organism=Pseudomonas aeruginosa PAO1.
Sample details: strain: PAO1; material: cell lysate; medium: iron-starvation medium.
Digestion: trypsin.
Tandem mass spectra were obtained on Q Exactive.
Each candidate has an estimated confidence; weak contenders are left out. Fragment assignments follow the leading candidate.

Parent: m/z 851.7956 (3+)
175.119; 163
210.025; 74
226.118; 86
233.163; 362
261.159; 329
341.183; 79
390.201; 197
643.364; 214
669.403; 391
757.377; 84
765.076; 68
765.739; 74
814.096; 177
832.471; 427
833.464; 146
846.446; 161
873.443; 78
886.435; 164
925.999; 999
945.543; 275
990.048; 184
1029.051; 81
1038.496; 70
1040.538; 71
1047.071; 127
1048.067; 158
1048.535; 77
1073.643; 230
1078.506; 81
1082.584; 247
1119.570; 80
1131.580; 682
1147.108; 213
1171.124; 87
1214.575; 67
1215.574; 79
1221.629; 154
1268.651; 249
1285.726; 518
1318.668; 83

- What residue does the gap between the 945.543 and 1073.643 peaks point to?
  gap=128.100; residue=lysine (K); residue mass=128.095

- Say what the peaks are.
  y1 +R = 175.119, y6 = 669.403, y7 +Y = 832.471, y8 +I = 945.543, y9 +K = 1073.643, y11 +PD = 1285.726, y11++ = 643.364, y16++ = 925.999, y17++ +K = 990.048, y18++ +N = 1047.071, y19++ +A = 1082.584, y20++ +E = 1147.108, y20+++ = 765.076, y21+++ +F = 814.096, b2 +IF = 261.159, b3 +E = 390.201, b10 = 1131.580, b11 +H = 1268.651, a2 = 233.163, internal PDK = 341.183

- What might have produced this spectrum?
  IFEANKPMLSHPDKIYPGQVLR (firm)